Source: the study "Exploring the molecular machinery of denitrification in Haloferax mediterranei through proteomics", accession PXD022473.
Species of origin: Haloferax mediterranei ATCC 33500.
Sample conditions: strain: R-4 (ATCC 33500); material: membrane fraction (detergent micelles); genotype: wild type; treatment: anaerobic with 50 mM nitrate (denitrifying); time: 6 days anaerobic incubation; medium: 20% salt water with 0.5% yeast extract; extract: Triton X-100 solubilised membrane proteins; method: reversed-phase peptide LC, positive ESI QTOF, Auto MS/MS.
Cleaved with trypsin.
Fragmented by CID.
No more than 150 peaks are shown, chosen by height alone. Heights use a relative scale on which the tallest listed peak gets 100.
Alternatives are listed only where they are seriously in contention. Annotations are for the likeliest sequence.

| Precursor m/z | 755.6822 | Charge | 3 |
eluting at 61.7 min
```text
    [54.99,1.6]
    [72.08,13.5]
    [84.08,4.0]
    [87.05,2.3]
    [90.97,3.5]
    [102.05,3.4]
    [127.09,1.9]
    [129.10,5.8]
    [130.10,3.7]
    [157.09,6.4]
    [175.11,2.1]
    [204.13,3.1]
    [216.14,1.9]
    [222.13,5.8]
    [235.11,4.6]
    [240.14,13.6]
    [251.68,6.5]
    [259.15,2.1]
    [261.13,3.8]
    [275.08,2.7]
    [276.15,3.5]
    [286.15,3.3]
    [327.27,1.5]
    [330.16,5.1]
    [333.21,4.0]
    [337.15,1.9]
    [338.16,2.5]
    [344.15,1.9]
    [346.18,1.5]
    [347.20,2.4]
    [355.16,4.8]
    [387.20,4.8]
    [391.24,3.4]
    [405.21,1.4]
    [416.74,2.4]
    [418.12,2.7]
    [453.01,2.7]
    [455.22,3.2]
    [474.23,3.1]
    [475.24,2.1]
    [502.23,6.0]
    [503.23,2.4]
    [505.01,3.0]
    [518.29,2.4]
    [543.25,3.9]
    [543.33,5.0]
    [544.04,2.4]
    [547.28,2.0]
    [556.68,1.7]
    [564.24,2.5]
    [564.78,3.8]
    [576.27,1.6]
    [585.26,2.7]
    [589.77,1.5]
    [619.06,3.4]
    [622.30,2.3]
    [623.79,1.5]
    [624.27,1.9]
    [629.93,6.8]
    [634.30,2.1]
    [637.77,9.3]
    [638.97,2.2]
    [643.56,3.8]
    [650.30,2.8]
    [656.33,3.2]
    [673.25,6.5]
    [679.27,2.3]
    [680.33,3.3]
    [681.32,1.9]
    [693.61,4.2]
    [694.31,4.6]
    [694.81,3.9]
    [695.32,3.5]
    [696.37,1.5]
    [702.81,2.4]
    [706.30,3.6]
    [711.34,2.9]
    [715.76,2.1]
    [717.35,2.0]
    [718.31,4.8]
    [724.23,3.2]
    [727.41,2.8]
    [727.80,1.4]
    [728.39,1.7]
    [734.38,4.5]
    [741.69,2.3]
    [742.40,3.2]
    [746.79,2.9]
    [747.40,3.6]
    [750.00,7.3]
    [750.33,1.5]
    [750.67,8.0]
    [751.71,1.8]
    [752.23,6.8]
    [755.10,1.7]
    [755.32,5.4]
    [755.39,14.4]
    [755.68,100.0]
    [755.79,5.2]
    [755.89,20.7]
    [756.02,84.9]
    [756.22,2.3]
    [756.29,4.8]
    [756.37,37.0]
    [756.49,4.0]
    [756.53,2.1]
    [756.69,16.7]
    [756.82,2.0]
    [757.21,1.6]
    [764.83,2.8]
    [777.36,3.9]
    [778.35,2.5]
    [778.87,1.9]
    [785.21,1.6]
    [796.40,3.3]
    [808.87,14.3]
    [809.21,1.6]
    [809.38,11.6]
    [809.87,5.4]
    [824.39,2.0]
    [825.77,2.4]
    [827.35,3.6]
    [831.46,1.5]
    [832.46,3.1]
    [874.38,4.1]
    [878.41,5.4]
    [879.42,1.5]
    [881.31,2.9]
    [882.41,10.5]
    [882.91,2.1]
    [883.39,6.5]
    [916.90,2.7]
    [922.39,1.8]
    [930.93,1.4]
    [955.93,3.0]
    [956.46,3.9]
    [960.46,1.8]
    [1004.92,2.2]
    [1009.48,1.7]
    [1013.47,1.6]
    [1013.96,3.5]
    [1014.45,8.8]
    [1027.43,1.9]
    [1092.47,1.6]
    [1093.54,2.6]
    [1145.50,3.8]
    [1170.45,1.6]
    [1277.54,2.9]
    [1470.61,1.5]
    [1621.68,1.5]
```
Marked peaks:
y2: 276.15
y4: 518.29
y7: 777.36
y8: 878.41
y10²⁺: 564.78
y15²⁺: 808.87
y16²⁺: 882.41
y17²⁺: 955.93
y18²⁺: 1013.47
b2: 240.14
b3: 355.16
b4: 502.23
b8: 922.39
b11²⁺: 637.77
b12²⁺: 694.31
b16²⁺: 874.38
b17²⁺: 930.93
y1-H2O: 129.10
y18-NH3²⁺: 1004.92
b2-H2O: 222.13
b3-H2O: 337.15
b6-H2O: 718.31
b9-H2O²⁺: 503.23
b14-NH3²⁺: 764.83
precursor-NH3³⁺: 750.00
precursor³⁺: 755.68
b12²⁺ 13C: 694.81
b12²⁺ 13C2: 695.32
precursor-NH3³⁺ 13C: 750.33
precursor³⁺ 13C: 756.02
y8 13C: 879.42
y16²⁺ 13C: 882.91
Peptide candidates:
#1 (pyro)-QKDFFSGETNHITGSDLEEK (0.99)
Modified residues: cyclisation to pyroglutamate on the N-terminus | Mass error: +0.6 ppm | Protein's organism: Haloferax mediterranei | Measured neutral mass: 2264.025 Da | Stretches of unproven order: Q1-K2, S6-E8, T9-N10, G14-D16, E19-K20